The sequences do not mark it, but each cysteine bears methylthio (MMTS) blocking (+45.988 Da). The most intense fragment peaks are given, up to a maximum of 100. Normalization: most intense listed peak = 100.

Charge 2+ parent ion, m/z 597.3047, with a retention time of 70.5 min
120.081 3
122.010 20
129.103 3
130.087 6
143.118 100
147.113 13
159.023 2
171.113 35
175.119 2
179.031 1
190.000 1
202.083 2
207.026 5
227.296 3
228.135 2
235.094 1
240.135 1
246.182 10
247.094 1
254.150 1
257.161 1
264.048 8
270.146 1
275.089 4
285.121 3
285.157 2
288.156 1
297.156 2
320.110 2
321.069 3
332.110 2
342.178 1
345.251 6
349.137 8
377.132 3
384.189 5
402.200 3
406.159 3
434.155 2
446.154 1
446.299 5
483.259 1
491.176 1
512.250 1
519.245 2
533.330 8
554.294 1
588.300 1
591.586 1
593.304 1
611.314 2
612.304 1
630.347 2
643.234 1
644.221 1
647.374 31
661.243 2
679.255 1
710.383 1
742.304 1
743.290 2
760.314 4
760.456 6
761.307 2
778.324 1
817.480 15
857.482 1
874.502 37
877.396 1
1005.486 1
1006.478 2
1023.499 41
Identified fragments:
y1	147.113
y2	246.182
y3	345.251
y4	446.299
y5	533.330
y6	647.374
y7	760.456
y8	817.480
y9	874.502
y10	1023.499
y10^2	512.250
b2	171.113
b3	320.110
b4	377.132
b5	434.155
y1-H2O	129.103
y1-NH3	130.087
y6-NH3	630.347
y9-NH3	857.482
y10-H2O	1005.486
y10-NH3	1006.478
a2	143.118
a4	349.137
a5	406.159
precursor-H2O^2	588.300
int. CG-CO	179.031
int. NS	202.083
int. CG	207.026
int. IN	228.135
int. CGG	264.048
int. STV-H2O	270.146
int. GIN	285.157
int. STV	288.156
int. GGIN	342.178
int. NSTV	402.200
Hits: {"GLCGGINSTVVK": "99%"}
Calculated mass: 1192.5944 Da; Explained intensity: 81%; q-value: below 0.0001

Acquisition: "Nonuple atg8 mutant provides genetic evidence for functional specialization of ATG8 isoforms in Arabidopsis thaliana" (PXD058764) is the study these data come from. The biological material was derived from Arabidopsis thaliana. Sample details: strain: Col-0; material: seedlings, 7-day-old; extract: streptavidin pull-down of biotinylated proteins, on-bead trypsin digest. The protein sample was treated with trypsin for digestion. Setup: Orbitrap Exploris 480, HCD.